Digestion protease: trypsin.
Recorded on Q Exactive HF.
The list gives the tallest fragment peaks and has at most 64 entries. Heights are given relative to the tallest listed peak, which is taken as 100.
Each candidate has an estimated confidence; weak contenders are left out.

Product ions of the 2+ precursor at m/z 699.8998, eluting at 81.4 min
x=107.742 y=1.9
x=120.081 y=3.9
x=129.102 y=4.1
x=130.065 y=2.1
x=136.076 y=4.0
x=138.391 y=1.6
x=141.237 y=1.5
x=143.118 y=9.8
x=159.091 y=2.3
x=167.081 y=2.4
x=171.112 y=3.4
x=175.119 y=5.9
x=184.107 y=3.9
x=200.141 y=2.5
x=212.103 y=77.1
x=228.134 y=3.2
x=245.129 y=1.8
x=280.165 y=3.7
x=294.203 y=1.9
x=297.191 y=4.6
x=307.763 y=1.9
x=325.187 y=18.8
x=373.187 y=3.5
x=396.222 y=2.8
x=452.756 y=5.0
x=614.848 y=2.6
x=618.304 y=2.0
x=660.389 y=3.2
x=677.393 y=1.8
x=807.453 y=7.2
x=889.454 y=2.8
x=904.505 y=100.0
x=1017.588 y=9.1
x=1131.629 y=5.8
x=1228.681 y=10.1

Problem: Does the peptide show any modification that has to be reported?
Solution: No, there is none to report.

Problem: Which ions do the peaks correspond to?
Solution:
  175.119 y1+ +R
  660.389 y5+
  807.453 y6+ +F
  904.505 y7+ +P
  452.756 y7++
  1017.588 y8+ +I
  1131.629 y9+ +N
  1228.681 y10+ +P
  614.848 y10++
  171.112 b2+ +AV
  143.118 a2+
  184.107 PN-CO internal
  200.141 NI-CO internal
  212.103 PN internal
  228.134 NI internal
  245.129 PF internal
  325.187 PNI internal
  373.187 PFQ internal
  120.081 immonium F

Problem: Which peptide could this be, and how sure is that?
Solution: AVPNIPFQMLLR - 0.99